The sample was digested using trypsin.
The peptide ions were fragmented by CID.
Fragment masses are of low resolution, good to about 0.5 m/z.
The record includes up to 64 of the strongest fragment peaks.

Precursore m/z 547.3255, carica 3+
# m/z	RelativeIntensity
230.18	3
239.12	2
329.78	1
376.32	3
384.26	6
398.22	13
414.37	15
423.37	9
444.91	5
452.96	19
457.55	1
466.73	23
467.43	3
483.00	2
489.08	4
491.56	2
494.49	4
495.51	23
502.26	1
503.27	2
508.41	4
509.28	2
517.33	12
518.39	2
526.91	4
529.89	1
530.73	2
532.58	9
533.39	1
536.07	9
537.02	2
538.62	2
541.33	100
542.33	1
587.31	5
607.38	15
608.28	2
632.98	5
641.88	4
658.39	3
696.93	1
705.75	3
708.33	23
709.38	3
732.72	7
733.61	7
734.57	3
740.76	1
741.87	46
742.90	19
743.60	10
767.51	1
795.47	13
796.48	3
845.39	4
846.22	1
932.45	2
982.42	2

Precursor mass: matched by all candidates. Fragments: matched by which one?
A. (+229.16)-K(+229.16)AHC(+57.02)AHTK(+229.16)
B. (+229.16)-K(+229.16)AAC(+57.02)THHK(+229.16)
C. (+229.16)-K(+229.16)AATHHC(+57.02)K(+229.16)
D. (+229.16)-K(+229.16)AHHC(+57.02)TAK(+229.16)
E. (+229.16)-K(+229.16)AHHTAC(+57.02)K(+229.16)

The answer is E, (+229.16)-K(+229.16)AHHTAC(+57.02)K(+229.16). Tally of matched b and y ions: 13 for A, 10 for B, 9 for C, 15 for D and 18 for E.

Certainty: very high
Explained peaks:
m/z 376.32: y1
m/z 607.38: y3
m/z 708.33: y4
m/z 845.39: y5
m/z 423.37: y5 2+
m/z 982.42: y6
m/z 587.31: b1
m/z 658.39: b2
m/z 795.47: b3
m/z 398.22: b3 2+
m/z 466.73: b4 2+
m/z 517.33: b5 2+
m/z 632.98: b7 2+
m/z 414.37: y5-H2O 2+
m/z 508.41: b5-H2O 2+
m/z 541.33: parent-H2O 3+
m/z 608.28: y3 isotope
m/z 709.38: y4 isotope
m/z 796.48: b3 isotope
m/z 846.22: y5 isotope